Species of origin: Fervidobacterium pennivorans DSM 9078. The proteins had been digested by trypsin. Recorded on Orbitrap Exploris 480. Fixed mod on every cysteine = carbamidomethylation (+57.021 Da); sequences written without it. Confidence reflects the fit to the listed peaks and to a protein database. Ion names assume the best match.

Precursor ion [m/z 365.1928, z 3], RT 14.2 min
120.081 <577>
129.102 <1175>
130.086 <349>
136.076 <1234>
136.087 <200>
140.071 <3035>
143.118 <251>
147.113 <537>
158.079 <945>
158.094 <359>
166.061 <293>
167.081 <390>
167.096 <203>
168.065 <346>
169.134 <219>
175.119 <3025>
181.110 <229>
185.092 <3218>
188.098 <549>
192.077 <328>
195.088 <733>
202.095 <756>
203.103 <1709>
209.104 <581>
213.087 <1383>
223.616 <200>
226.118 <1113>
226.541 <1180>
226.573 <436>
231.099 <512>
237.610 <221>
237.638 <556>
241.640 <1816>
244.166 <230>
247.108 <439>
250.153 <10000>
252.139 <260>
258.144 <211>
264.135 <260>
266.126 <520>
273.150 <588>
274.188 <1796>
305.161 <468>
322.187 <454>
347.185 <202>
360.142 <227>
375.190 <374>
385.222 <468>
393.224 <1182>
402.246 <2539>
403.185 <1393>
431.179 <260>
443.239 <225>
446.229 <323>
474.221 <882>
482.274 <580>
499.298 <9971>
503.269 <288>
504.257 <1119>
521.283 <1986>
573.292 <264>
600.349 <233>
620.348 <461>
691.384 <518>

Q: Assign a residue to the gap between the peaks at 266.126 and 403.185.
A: Here the gap is 137.059, a match for histidine (H) with its residue mass of 137.059.

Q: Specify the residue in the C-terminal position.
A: Arginine, R.

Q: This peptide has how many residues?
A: 10 residues long.

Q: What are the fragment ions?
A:
175.119 → y1
322.187 → y2
393.224 → y3
521.283 → y4
620.348 → y5
691.384 → y6
443.239 → y8++
209.104 → b2
266.126 → b3
403.185 → b4
202.095 → b4++
474.221 → b5
237.610 → b5++
573.292 → b6
158.094 → y1-NH3
305.161 → y2-NH3
503.269 → y4-H2O
504.257 → y4-NH3
181.110 → a2
375.190 → a4
446.229 → a5
120.081 → imm(F)

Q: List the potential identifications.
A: AHGHAVQAFR (prob. 99%)

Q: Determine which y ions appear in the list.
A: y1, y2, y3, y4, y5, y6 and y8.